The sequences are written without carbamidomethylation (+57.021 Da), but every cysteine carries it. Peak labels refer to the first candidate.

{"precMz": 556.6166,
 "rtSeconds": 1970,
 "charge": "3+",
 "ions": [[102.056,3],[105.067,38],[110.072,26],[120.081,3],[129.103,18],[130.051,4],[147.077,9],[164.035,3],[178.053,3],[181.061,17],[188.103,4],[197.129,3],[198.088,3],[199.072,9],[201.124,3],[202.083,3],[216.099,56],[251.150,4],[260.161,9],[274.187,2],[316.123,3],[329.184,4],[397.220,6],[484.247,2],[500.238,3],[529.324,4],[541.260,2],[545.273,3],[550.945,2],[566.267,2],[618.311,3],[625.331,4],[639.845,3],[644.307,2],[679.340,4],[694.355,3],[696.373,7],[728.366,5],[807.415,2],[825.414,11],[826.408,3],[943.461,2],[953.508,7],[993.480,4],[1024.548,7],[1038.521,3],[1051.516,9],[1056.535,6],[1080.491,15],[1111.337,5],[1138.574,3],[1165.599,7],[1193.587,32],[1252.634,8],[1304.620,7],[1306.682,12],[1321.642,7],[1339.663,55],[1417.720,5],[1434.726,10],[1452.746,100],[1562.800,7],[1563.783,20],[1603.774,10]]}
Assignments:
ion	m/z
y13	1452.746
b2	216.099
y12	1339.663
Imm-H	110.072
y14-NH3	1563.783
y7	825.414
y13-H2O	1434.726
y2	260.161
y1	147.077
b2-NH3	199.072
y11	1252.634
y6	696.373
y8	953.508
y14-H2O	1562.800
y9	1024.548
y12-H2O	1321.642
y3	397.220
a2	188.103
y5	625.331
int HL	251.150
y6-NH3	679.340
y1-NH3	130.051
b3	329.184
Imm-E	102.056
b2-H2O	198.088
int SN	202.083
int SNN	316.123
b8-NH3	826.408
y11-NH3²⁺	618.311
int LS	201.124
b6	644.307
parent-NH3³⁺	550.945
Possible peptides:
#1 SQLSNNAKEAVEHLQ	confident, 99%
Modified residues: none; Molecular formula: C69H114N22O26; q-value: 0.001; Source protein: Apolipoprotein A-IV (APOA4, P06727); Organism: Homo sapiens; Residues whose order the peaks leave open: S1-Q2, V11-E12

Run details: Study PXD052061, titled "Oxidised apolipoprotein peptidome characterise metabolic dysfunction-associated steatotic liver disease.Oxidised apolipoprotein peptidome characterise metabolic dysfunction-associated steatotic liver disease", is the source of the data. Sample organism: Homo sapiens. Experimental condition: material: serum. Was there a digestion step? No, the peptides were measured without protease treatment. Spectra were acquired on Q Exactive.